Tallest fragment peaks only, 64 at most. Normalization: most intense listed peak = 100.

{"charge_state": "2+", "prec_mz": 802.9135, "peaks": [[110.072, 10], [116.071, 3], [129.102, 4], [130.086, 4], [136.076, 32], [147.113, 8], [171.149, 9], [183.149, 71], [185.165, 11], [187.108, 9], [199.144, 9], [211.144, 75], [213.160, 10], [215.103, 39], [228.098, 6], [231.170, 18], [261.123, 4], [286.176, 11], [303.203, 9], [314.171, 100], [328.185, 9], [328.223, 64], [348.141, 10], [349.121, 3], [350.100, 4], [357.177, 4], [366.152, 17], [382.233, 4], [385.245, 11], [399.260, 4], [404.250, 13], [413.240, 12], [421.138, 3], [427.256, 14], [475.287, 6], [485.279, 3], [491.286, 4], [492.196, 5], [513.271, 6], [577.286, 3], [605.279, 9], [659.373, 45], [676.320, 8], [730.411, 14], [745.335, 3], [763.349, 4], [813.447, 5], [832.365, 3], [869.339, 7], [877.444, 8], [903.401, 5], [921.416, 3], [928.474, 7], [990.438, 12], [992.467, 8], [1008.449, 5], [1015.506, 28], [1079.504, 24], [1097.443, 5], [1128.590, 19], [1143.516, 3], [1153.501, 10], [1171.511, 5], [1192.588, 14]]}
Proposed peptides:
1) VDVVLSDM(+15.99)APSATGVK: 99%
Modifications: oxidation on M8
Mass error: -0.2 ppm
Intensity explained: 48%
Stretches of unproven order: V1-D2, P10-S11, G14-V15
Ions assigned:
y1-H2O 129.102
y1-NH3 130.086
y1 147.113
a2 187.108
b2 215.103
a3 286.176
y3 303.203
b3 314.171
internal SDM(+15.99) 350.100
internal PSAT 357.177
a4 385.245
internal VVLS 399.260
y4 404.250
b4 413.240
internal SDM(+15.99)A 421.138
internal DVVL 427.256
y5 475.287
internal PSATGV 513.271
y7 659.373
y8 730.411
y9-CH4SO 813.447
y9 877.444
y10-CH4SO 928.474
y10 992.467
y11-CH4SO 1015.506
y11 1079.504
y12-CH4SO 1128.590
y12 1192.588

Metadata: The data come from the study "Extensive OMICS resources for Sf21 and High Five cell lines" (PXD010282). The study covers Spodoptera frugiperda and Trichoplusia ni. The sample: strain: Sf21; material: cells; extract: tryptic peptides, high pH reversed-phase prefractionated; method: MaxQuant Andromeda peak list, HCD FTMS. Digestion: trypsin. Fragment peaks have been charge-reduced to 1+ wherever their charge could be determined.